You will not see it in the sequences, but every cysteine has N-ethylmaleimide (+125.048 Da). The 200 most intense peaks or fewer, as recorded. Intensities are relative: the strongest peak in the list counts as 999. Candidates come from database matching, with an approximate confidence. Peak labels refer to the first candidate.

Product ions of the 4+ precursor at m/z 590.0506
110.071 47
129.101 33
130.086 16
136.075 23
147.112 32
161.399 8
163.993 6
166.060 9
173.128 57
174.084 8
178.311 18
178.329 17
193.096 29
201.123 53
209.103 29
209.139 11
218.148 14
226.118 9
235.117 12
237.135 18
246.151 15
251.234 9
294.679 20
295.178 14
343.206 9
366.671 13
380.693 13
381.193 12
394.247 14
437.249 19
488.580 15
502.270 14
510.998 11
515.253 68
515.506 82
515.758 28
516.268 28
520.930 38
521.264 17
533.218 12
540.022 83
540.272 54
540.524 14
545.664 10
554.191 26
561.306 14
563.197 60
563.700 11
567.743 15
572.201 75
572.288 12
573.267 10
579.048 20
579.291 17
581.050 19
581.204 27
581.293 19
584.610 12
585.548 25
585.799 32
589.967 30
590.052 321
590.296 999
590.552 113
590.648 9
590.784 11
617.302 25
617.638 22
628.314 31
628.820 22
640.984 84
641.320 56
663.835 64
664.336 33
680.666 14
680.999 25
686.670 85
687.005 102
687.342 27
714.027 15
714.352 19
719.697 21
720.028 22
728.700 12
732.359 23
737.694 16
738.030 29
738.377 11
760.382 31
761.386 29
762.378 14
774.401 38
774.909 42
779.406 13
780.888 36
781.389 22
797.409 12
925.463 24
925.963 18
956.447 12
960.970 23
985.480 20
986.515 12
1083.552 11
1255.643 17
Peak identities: Imm-H at 110.071, y1-H2O+ at 129.101, y1-NH3+ at 130.086, Imm-Y at 136.075, y1+ at 147.112, a2+ at 173.128, b2+ at 201.123, int. HA at 209.103, int. VH-CO at 209.139, y2+ at 218.148, int. PH at 235.117, int. VH at 237.135, b4+ at 437.249, y14+++ at 488.580, y20++++ at 515.253, y20++++ iso1 at 515.506, y20++++ iso2 at 515.758, b10++ at 516.268, y15+++ at 520.930, y15+++ iso1 at 521.264, y21++++ at 540.022, y21++++ iso1 at 540.272, y21++++ iso2 at 540.524, precursor-H2O++++ at 585.548, precursor-NH3++++ at 585.799, precursor++++ at 590.052, y18+++ at 617.302, y18+++ iso1 at 617.638, y12++ at 628.314, y12++ iso1 at 628.820, y19+++ at 640.984, y19+++ iso1 at 641.320, y13++ at 663.835, y13++ iso1 at 664.336, y20+++ at 686.670, y20+++ iso1 at 687.005, y20+++ iso2 at 687.342, b21+++ at 714.027, y21+++ at 719.697, y21+++ iso1 at 720.028, y14++ at 732.359, b22+++ at 737.694, b22+++ iso1 at 738.030, b8-H2O+ at 779.406, y15++ at 780.888, y15++ iso1 at 781.389, b8+ at 797.409, y18++ at 925.463, y18++ iso1 at 925.963, y19++ at 960.970, y12+ at 1255.643
Peptide call: SLVHATSTPHASSSTARPSTYAK
Probability: 90%
PTMs: none
Precursor mass error: -1.6 ppm
Explained intensity: 49%
Cleavages seen: 10 of 22
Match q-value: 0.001
Protein match: Uncharacterized protein (FGENESH: predicted gene_11.171, A0A0K3CJH1)
Organism: Rhodotorula toruloides
Observed mass: 2356.173 Da
Specificity: one end was not made by the enzyme
Order not shown by the fragments: S1-L2, T6-T8, S12-Y21

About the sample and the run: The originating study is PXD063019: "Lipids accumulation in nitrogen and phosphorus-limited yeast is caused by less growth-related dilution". Species in the dataset: Yarrowia lipolytica and Rhodotorula toruloides. Conditions of this sample: strain: IFO0880; material: cells; method: label-free data-dependent acquisition, Orbitrap Fusion Lumos. Digestion of the proteins employed trypsin. Fragmentation technique: HCD.